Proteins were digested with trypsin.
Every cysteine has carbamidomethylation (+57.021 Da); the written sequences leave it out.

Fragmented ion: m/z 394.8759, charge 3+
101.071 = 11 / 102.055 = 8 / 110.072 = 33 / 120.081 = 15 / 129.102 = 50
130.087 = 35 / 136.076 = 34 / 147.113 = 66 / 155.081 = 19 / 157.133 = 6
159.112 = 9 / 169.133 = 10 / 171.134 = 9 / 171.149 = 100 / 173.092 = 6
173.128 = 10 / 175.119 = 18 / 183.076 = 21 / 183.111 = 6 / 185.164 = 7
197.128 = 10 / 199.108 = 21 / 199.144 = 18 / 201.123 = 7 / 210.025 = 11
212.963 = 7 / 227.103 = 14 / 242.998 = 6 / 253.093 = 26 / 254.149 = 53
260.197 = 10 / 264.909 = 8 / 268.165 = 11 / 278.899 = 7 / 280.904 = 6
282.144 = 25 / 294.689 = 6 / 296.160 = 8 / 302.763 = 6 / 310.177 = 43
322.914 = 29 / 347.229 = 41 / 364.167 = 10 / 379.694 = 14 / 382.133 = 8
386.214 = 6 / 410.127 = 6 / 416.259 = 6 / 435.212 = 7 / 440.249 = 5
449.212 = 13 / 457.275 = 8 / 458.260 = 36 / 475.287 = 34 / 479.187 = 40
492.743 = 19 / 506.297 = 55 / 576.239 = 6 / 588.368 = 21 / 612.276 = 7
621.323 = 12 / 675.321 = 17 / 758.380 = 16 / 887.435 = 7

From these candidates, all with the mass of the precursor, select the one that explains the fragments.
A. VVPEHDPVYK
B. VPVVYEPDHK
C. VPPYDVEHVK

The answer is A. Counting the matched b and y ions gives 8 for A, 3 for B and 2 for C.

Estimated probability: 99%
Annotation: 147.113 is y1, 310.177 is y2, 506.297 is y4, 621.323 is y5, 758.380 is y6, 379.694 is y6++, 492.743 is y8++, 199.144 is b2, 129.102 is y1-H2O, 130.087 is y1-NH3, 435.212 is y7-H2O++, 171.149 is a2, 382.133 is EHD internal, 449.212 is HDPV internal, 479.187 is PEHD internal, 576.239 is PEHDP internal, 102.055 is immonium E, 110.072 is immonium H, 136.076 is immonium Y